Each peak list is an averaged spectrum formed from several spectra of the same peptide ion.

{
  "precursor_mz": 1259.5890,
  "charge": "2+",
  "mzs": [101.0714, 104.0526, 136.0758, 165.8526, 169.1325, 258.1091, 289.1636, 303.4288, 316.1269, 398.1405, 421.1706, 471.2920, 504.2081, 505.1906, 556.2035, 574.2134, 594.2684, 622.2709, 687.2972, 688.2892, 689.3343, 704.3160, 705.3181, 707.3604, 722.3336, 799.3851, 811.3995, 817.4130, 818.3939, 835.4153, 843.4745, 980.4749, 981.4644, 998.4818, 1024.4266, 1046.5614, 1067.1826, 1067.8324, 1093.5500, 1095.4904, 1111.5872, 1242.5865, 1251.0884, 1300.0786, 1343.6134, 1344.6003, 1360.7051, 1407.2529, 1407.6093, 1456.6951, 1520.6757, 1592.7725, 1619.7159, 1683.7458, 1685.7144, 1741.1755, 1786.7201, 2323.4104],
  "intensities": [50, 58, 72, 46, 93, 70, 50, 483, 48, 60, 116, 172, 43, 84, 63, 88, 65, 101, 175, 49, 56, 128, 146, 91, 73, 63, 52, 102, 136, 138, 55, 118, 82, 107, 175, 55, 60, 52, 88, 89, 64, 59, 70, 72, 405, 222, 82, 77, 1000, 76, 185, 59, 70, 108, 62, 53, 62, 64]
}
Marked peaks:
| m/z | ion |
|---|---|
| 289.1636 | y2 +NR |
| 622.2709 | y4 +M[Oxidation]W |
| 1024.4266 | y7 +PW[Trp->Kynurenin]D |
| 1095.4904 | y8 +A |
| 1407.6093 | y11 +PSQ |
| 704.3160 | y11++ |
| 1520.6757 | y12 +I |
| 1683.7458 | y13 +Y |
| 258.1091 | b2 +QE |
| 421.1706 | b3 +Y |
| 722.3336 | b6 +TSL |
| 835.4153 | b7 +L |
| 998.4818 | b8 +Y |
| 1111.5872 | b9 +I |
| 1343.6134 | y11-CH4SO |
| 1456.6951 | y12-CH4SO |
| 504.2081 | b4-H2O |
| 505.1906 | b4-NH3 |
| 705.3181 | b6-NH3 |
| 817.4130 | b7-H2O |
| 818.3939 | b7-NH3 |
| 980.4749 | b8-H2O |
| 981.4644 | b8-NH3 |
| 1093.5500 | b9-H2O |
| 101.0714 | a1 |
| 1251.0884 | p-NH3++ |
| 104.0526 | imm(M) |
| 136.0758 | imm(Y) |
| 1344.6003 | y11-CH4SO isotope |
Best match: QEYTSLLYIPSQAPW[Trp->Kynurenin]DM[Oxidation]WNR 85%; QEYTSLLYIPSQAPW[Trp->Kynurenin]DMW[Oxidation]NR 10%; QEYTSLLYIPSQAPWDM[Oxidation]W[Trp->Kynurenin]NR 5%
Same sequence; the site is what is uncertain.
Modifications: oxidation to kynurenine on W15 and oxidation on M17; Calculated mass: 2517.1635 Da; From protein: Chaperone protein HtpG (htpG, P0A6Z3); Organism: Escherichia coli; Residues whose order the peaks leave open: Q1-E2, T4-L6, P10-Q12, P14-D16, M17-W18, N19-R20

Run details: Species: Escherichia coli. How were the ions fragmented? By HCD.